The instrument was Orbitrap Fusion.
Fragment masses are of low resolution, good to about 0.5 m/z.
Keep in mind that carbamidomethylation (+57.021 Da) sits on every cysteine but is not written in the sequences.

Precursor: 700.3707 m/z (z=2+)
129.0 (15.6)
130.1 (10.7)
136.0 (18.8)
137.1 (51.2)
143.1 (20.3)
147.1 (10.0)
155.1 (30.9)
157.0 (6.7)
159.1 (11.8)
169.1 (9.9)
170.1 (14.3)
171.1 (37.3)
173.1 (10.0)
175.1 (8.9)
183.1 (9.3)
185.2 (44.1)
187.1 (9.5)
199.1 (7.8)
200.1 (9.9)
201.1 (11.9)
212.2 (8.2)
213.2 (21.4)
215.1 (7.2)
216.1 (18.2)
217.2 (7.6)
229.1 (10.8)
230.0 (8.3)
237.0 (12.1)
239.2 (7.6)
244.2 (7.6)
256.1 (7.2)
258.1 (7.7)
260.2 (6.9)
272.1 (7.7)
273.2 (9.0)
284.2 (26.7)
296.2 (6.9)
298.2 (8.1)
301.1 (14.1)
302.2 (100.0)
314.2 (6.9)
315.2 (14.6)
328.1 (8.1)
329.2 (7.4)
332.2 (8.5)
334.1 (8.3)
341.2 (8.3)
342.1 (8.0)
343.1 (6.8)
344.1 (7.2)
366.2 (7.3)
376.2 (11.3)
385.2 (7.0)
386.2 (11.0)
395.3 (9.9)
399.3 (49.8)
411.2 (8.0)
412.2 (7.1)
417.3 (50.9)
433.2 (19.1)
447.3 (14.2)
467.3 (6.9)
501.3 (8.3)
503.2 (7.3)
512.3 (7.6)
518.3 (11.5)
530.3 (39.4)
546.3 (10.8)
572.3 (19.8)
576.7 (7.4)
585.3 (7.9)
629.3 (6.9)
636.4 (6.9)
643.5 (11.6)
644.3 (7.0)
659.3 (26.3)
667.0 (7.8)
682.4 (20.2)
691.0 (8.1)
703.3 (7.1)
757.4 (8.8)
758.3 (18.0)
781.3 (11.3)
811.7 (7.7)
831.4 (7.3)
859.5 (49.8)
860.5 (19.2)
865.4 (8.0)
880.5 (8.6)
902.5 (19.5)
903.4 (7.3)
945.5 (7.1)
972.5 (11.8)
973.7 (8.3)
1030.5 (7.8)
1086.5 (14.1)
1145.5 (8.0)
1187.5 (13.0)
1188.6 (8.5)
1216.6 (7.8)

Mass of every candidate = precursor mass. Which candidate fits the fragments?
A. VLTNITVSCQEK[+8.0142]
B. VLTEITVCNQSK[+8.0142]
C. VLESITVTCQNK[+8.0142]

A = VLTNITVSCQEK[+8.0142]. Count of matched b and y ions: 12 for A, 7 for B and 6 for C.

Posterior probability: 0.99
Peak annotations: 137.1: y1-H2O+, 155.1: y1+, 185.2: a2+, 213.2: b2+, 284.2: y2+, 296.2: b3-H2O+, 314.2: b3+, 411.2: b4-NH3+, 412.2: y3+, 572.3: y4+, 659.3: y5+, 758.3: y6+, 859.5: y7+, 860.5: y7+ isotope, 972.5: y8+, 973.7: y8+ isotope, 1086.5: y9+, 1187.5: y10+, 1188.6: y10+ isotope